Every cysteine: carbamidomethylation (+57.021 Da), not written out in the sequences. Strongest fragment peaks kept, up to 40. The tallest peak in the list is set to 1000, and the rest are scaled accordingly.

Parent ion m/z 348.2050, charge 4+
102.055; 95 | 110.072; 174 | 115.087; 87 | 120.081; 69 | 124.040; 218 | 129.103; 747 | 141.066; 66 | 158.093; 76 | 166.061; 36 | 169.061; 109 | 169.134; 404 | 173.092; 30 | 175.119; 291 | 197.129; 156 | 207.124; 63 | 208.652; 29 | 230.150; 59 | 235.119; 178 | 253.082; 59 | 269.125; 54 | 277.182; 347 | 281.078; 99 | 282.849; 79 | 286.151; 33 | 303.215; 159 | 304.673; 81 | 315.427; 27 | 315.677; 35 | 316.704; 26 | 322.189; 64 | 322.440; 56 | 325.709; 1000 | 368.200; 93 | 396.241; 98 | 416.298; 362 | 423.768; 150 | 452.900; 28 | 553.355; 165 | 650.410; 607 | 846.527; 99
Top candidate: NAETKPVPHIKR
Conf.: firm, 99%
PTMs: none; Molecular formula: C61H104N20O17; Share of listed intensity explained: 70%; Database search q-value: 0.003; Protein match: Cytochrome c oxidase subunit 4, mitochondrial (cox-4, P06809); Residues: 32-43; Taxon: Neurospora crassa; Precursor neutral mass: 1388.791 Da; Specificity: one end was not made by the enzyme
Peaks accounted for: {"imm E": 102.055, "imm H": 110.072, "a2": 158.093, "b2-NH3": 169.061, "int(PV-CO)": 169.134, "y1": 175.119, "int(PV)": 197.129, "int(PH-CO)": 207.124, "y3(2+)": 208.652, "int(TK)": 230.150, "int(PH)": 235.119, "y4(2+)": 277.182, "y7(3+)": 282.849, "y2": 303.215, "y5(2+)": 325.709, "y3": 416.298, "y7(2+)": 423.768, "y4": 553.355, "y5": 650.410, "y7": 846.527}

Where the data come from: Biological source: Neurospora crassa. Recorded for this sample: strain: FGSC 2489; genotype: wild type; medium: Vogel's salts, pre-grown on 2% sucrose; treatment: D-galacturonic acid + L-rhamnose; dose: 1 mM each; time: 2 minute. Proteins were subjected to digestion with trypsin. What were the spectra measured on? Q Exactive.